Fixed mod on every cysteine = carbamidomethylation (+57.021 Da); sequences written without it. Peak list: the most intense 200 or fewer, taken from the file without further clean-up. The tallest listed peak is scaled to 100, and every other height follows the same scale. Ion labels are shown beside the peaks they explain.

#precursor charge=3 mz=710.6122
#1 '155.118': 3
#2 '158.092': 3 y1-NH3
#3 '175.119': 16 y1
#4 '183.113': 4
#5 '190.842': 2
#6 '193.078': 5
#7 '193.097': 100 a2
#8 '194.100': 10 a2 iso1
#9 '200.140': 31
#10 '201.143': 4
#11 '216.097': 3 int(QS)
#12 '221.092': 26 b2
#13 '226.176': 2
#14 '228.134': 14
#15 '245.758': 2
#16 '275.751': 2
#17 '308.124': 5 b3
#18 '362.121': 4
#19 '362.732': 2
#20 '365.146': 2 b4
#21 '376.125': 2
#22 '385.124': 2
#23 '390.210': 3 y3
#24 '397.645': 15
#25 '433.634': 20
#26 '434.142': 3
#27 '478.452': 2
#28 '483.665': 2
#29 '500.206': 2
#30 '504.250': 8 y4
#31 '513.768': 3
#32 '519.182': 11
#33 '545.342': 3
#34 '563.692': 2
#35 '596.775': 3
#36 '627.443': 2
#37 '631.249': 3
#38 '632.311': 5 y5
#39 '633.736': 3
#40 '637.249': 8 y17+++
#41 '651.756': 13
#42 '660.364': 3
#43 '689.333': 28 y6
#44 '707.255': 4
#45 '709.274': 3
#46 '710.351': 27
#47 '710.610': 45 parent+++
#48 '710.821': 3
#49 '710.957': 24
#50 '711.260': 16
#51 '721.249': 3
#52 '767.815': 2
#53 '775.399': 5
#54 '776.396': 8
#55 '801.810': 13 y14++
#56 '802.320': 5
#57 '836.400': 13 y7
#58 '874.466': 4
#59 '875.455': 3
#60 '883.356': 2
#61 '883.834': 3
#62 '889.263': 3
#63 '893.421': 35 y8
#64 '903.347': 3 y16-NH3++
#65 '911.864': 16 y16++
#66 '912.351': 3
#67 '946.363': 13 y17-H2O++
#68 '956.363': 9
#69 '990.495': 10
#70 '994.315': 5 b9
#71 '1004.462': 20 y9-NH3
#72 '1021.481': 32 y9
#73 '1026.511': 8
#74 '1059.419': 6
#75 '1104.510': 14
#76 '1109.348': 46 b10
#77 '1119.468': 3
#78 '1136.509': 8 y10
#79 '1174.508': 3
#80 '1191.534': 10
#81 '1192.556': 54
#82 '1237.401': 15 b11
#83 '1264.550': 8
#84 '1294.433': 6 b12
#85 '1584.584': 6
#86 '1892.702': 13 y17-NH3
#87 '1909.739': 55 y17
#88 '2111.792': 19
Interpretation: GYSGYGQDQDQGFGQNQSR with a calcium ion in place of two protons (+37.947 Da) (unlocalised) - 0.90

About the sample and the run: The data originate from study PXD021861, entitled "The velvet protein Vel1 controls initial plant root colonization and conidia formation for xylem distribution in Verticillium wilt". Sample source (organism): Verticillium dahliae JR2. Conditions of this sample: strain: JR2; material: mycelium; medium: potato dextrose medium; time: 72 h growth; extract: GFP-Trap affinity pull-down. Protein digestion was performed with trypsin. Spectrometer: Q Exactive HF. Multiply charged fragments may be listed at their singly charged m/z, since the data were charge-deconvoluted.